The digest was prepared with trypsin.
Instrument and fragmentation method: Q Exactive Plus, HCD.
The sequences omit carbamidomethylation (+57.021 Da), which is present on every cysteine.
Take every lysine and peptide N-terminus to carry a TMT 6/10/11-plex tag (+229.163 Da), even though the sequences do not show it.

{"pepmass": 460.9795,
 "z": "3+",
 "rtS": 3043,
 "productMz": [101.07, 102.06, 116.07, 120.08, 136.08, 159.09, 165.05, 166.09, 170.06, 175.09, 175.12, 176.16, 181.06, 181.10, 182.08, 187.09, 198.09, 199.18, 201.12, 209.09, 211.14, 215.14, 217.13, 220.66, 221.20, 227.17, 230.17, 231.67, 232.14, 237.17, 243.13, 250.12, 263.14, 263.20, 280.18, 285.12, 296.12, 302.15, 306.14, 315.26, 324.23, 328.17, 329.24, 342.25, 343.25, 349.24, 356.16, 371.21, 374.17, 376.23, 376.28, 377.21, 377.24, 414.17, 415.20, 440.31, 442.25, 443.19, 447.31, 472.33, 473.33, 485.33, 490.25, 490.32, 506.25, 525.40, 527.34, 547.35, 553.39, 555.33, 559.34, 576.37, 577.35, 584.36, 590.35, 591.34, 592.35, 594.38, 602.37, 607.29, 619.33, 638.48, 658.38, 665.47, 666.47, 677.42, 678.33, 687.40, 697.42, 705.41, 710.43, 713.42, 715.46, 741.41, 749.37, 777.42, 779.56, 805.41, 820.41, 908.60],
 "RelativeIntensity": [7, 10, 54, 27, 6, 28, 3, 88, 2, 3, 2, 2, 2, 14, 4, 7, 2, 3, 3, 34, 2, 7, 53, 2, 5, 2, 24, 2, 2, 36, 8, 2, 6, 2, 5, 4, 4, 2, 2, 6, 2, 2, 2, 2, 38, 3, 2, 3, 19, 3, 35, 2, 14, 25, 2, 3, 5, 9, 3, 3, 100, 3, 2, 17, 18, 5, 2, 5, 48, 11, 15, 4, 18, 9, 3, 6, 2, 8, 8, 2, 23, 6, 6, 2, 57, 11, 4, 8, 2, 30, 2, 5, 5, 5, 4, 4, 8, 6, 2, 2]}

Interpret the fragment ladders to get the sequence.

The precursor has m/z 460.9795 and charge 3+, which gives a neutral mass of 1379.917 Da.

y fragments, read from the C-terminus, starting with one water and one proton (19.018):
y1 376.28: +357.26 = K(+229.16)
y2 473.33: +97.05 = P
y3 602.37: +129.04 = E
y4 715.46: +113.09 = L/I
What remains between the final y ion and the whole peptide (MH+)? 665.46 = a gap, left open

b series from the N-terminal end, starting value H+ (1.007):
b1 343.25: +342.24 = L/I with the terminal +229.16
b2 440.31: +97.06 = P
b3 553.39: +113.08 = L/I
b4 666.47: +113.08 = L/I
b5 779.56: +113.09 = L/I
b6 908.60: +129.04 = E
Between the last b ion and the whole peptide (MH+ - H2O): 454.31 = a mass that would fit K(+229.16) + P

The matching sequence is IPIIIEPK, which has a calculated mass of 1379.916 Da. Caveat: nothing in these steps tells L from I.

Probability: 99%
Assigned peaks:
* 473.33 = y2
* 666.47 = b4
* 553.39 = b3
* 343.25 = b1
* 237.17 = y2^2
* 376.28 = y1
* 230.17 = intact tag
* 102.06 = imm. E
* 584.36 = y3-H2O
* 779.56 = b5
* 602.37 = y3
* 638.48 = a4
* 315.26 = a1
* 525.40 = a3
* 715.46 = y4
* 440.31 = b2
* 324.23 = int PII
* 908.60 = b6